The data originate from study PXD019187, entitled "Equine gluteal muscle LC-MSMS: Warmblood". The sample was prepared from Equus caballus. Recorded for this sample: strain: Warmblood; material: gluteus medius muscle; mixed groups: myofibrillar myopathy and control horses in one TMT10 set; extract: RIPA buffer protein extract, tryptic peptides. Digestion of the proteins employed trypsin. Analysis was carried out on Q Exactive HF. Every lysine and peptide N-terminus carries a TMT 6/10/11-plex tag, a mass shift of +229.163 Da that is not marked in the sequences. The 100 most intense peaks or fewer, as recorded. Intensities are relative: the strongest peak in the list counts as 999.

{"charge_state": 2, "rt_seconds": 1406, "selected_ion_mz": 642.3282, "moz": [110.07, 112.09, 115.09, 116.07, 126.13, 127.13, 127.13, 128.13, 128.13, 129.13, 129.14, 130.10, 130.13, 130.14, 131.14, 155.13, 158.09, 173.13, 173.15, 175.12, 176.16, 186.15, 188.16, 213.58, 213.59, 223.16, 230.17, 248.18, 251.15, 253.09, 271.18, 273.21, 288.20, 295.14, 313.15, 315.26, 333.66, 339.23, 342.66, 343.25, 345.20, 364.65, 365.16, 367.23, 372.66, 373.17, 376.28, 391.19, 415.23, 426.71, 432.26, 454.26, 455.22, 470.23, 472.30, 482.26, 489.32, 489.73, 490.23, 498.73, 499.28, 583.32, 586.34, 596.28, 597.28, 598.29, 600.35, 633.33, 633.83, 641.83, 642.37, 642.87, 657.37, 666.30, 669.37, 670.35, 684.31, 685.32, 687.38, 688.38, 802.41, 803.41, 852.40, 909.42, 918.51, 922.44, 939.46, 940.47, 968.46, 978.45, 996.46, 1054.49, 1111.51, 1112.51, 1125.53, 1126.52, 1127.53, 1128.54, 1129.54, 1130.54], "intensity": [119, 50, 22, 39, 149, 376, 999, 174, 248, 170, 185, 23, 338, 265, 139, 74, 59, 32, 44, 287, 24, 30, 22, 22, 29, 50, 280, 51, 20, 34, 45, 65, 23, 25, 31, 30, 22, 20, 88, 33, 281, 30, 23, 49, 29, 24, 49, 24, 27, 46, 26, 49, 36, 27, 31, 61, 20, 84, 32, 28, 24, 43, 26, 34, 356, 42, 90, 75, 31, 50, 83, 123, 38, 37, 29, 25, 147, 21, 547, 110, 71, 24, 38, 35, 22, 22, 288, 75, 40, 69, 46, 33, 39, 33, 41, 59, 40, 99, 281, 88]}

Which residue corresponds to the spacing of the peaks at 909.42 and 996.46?
Observed difference: 87.04. Matching residue: serine (S). Residue mass: 87.03.

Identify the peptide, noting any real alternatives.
{"DHDSPAGSIR": "99%"}

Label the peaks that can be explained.
reporter ion	127.13
y7	687.38
reporter ion	127.13
b3	597.28
reporter ion	130.13
y9	939.46
y1	175.12
b1	345.20
cleaved tag	230.17
reporter ion	130.14
reporter ion	128.13
reporter ion	129.14
reporter ion	128.13
reporter ion	129.13
reporter ion	126.13
b4	684.31
reporter ion	131.14
Imm-H	110.07
y7 13C	688.38
y6	600.35
b8-H2O++	489.73
p-H2O++	633.33
y9 13C	940.47
y8	802.41
b8-H2O	978.45
b2	482.26
y1-NH3	158.09
Imm-R-NH3	112.09
a2	454.26
b8	996.46
b6++	426.71
y2-NH3	271.18
y6-NH3	583.32
b3 13C	598.29
a8	968.46
b6	852.40
b4-H2O	666.30
b7++	455.22
b7	909.42
internal HD	253.09
b8-H2O++ 13C	490.23
internal SPAG	313.15
p-H2O++ 13C	633.83
y7-H2O	669.37
b8++	498.73
y4-NH3	415.23
y9++	470.23
y4	432.26
y7-NH3	670.35
y8 13C	803.41
b5++	391.19
y2	288.20
y9-NH3	922.44
b4 13C	685.32

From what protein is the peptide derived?
ATPase inhibitor, mitochondrial (ATP5IF1, F6ZXT0), residues 32 to 41.

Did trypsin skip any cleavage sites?
No missed sites.

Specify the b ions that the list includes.
b1, b2, b3, b4, b5, b6, b7 and b8.

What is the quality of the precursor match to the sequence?
theoretical_mz=642.3307; error=-3.9 ppm.